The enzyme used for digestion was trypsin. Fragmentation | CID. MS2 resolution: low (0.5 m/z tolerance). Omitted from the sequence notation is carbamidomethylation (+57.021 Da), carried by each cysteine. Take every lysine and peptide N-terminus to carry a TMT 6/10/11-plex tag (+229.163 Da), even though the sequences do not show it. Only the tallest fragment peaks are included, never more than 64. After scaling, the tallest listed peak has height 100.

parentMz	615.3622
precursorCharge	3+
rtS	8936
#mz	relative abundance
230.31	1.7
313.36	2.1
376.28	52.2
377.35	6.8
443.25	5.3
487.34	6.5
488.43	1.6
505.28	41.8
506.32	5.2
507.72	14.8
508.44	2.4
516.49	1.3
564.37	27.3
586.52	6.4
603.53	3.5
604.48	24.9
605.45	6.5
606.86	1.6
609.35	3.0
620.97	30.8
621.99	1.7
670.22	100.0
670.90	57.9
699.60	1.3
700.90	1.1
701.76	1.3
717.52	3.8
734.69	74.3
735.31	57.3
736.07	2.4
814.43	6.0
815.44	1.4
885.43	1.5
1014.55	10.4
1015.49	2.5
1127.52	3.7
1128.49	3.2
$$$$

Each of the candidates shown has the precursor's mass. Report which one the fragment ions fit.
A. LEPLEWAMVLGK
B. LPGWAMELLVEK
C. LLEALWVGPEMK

B, namely LPGWAMELLVEK. Matched b and y ions stand at 1 for A, 7 for B and 2 for C.

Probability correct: 99%
Interpreted peaks: y1+ at 376.28, y2+ at 505.28, y3+ at 604.48, y4+ at 717.52, b6+ at 885.43, b6++ at 443.25, b7+ at 1014.55, b7++ at 507.72, b8+ at 1127.52, b8++ at 564.37, b9++ at 620.97, b10++ at 670.22, b11++ at 734.69, y2-H2O+ at 487.34, y3-H2O+ at 586.52, p-H2O+++ at 609.35, y1+ isotope at 377.35, y2-H2O+ isotope at 488.43, y2+ isotope at 506.32, y3+ isotope at 605.45, b7+ isotope at 1015.49, b8+ isotope at 1128.49